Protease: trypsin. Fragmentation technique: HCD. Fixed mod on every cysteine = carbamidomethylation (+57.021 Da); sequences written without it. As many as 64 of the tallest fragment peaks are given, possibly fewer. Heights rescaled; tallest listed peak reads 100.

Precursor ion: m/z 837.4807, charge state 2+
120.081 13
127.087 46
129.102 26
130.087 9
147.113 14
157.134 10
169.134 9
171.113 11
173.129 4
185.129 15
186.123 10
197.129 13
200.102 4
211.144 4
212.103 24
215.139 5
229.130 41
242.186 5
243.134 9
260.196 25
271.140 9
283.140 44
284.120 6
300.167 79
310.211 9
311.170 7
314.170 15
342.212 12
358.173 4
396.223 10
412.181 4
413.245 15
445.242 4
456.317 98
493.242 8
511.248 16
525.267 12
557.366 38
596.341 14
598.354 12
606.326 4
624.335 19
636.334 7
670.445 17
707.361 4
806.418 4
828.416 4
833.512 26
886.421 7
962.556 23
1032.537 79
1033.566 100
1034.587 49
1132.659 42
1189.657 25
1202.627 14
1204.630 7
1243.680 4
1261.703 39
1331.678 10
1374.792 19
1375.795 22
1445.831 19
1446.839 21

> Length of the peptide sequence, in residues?
The peptide has 15 residues.

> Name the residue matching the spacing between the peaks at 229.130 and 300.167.
Subtraction gives 71.037, which matches the residue mass of alanine (A) (71.037).

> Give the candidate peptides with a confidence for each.
1. (+43.01)-GKALEVAEYLTPVLK (98%)

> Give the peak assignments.
mz,ion
456.317,y(4)
300.167,b(3)
283.140,b(3)-NH3
1132.659,y(10)
229.130,b(2)
1261.703,y(11)
557.366,y(5)
129.102,y(1)-H2O
833.512,y(7)
260.196,y(2)
212.103,b(2)-NH3
962.556,y(8)
1375.795,y(12) iso1
1446.839,y(13) iso1
1445.831,y(13)
624.335,b(6)-NH3
1374.792,y(12)
670.445,y(6)
314.170,internal ALE
185.129,internal AL
147.113,y(1)
197.129,internal PV
525.267,b(5)-NH3
171.113,internal VA
157.134,internal AL-CO
396.223,b(4)-NH3
310.211,internal PVL
169.134,internal PV-CO
243.134,internal LE
130.087,y(1)-NH3
215.139,internal LT
242.186,y(2)-H2O

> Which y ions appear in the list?
y1, y2, y4, y5, y6, y7, y8, y10, y11, y12 and y13.